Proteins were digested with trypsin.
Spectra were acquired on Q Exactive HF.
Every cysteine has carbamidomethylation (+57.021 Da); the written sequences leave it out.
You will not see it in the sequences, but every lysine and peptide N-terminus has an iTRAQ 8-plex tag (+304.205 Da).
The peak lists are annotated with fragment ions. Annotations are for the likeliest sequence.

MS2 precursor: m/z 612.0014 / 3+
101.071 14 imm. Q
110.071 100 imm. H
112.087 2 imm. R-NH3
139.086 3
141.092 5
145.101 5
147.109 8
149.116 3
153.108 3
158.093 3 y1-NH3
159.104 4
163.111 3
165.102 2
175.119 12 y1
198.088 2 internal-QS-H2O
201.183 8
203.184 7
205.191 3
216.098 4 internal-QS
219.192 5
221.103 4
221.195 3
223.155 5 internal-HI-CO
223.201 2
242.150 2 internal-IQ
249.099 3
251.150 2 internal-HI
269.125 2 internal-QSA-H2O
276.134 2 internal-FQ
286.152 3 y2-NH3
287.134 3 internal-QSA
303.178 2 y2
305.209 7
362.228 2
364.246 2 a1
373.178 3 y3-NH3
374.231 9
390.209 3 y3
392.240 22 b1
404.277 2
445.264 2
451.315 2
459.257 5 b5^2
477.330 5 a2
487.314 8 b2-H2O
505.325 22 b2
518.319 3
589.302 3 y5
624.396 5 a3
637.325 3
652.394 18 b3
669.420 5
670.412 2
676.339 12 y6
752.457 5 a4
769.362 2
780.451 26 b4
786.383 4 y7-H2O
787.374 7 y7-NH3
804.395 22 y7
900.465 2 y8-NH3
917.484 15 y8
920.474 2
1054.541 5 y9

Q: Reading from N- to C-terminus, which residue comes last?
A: It is arginine (R).

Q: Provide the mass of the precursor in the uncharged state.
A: Computed: 1832.982 Da. Method: (m/z − 1.00728) × 3.

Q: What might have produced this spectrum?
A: SIFQHIQSAQSQR, 0.99